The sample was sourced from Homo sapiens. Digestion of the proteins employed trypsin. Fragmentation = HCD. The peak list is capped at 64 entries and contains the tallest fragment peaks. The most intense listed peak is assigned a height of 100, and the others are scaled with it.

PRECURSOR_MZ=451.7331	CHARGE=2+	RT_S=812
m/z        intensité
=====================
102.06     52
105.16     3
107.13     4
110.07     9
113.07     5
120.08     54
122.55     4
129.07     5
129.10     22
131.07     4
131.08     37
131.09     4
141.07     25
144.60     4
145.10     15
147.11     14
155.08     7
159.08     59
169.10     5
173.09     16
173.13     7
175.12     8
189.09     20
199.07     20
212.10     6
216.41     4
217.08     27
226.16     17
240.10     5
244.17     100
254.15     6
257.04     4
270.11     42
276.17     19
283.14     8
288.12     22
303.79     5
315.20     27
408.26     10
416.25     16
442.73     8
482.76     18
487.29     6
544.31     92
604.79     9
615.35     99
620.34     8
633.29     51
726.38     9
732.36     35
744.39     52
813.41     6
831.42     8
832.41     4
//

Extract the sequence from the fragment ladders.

Neutral precursor mass: 901.452 Da, from m/z 451.7331 at charge 2+.

y ions: C-terminus first, starting mass water plus a proton (19.018):
y1 147.11: +128.09 = K
y2 244.17: +97.06 = P
y3 315.20: +71.03 = A
y4 416.25: +101.05 = T
y5 487.29: +71.04 = A
y6 544.31: +57.02 = G
y7 615.35: +71.04 = A
y8 744.39: +129.04 = E
y9 831.42: +87.03 = S
From the last y ion up to MH+: 71.04 = A

From the N-terminus, the b series, with one proton (1.007) as its origin:
b2 159.08: +158.07 = a gap that may be A + S, or G + T (this step gives no order)
b3 288.12: +129.04 = E

Peptide: ASEAGATAPK | calculated mass: 901.451 Da.

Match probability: 99%
Fragment annotation: 244.17 [y2], 615.35 [y7], 544.31 [y6], 159.08 [b2], 102.06 [Imm-E], 744.39 [y8], 270.11 [b3-H2O], 131.08 [a2], 315.20 [y3], 217.08 [internal-SE], 141.07 [b2-H2O], 288.12 [b3], 129.10 [y1-H2O], 199.07 [internal-SE-H2O], 189.09 [internal-SE-CO], 226.16 [y2-H2O], 416.25 [y4], 173.09 [internal-AT], 145.10 [internal-AT-CO], 147.11 [y1], 726.38 [y8-H2O], 831.42 [y9], 442.73 [precursor-H2O 2+], 155.08 [internal-AT-H2O], 487.29 [y5], 813.41 [y9-H2O], 169.10 [internal-AP], 129.07 [internal-AG]